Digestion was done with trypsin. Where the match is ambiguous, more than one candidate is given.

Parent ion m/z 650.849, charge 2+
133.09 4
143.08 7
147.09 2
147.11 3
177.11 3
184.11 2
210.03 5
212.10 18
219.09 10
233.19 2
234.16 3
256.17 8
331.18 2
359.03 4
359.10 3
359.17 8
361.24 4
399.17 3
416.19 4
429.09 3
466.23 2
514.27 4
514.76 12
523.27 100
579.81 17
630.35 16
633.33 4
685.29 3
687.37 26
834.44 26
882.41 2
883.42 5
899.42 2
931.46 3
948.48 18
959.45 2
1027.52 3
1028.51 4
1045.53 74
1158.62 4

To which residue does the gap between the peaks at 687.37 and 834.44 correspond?
The spacing of 147.07 matches phenylalanine (F), whose residue mass is 147.07.

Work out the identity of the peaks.
147.11 y1 | 361.24 y3 | 630.35 y6 | 687.37 y7 | 834.44 y8 | 948.48 y9 | 1045.53 y10 | 523.27 y10^2 | 1158.62 y11 | 579.81 y11^2 | 143.08 b1 | 256.17 b2 | 931.46 y9-NH3 | 466.23 y9-NH3^2 | 1027.52 y10-H2O | 1028.51 y10-NH3 | 514.27 y10-H2O^2 | 514.76 y10-NH3^2 | 184.11 internal-PN-CO | 212.10 internal-PN | 359.17 internal-PNF | 416.19 internal-PNFG

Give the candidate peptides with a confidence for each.
[Carbamyl]-VLPNFGPGDTIK (85%)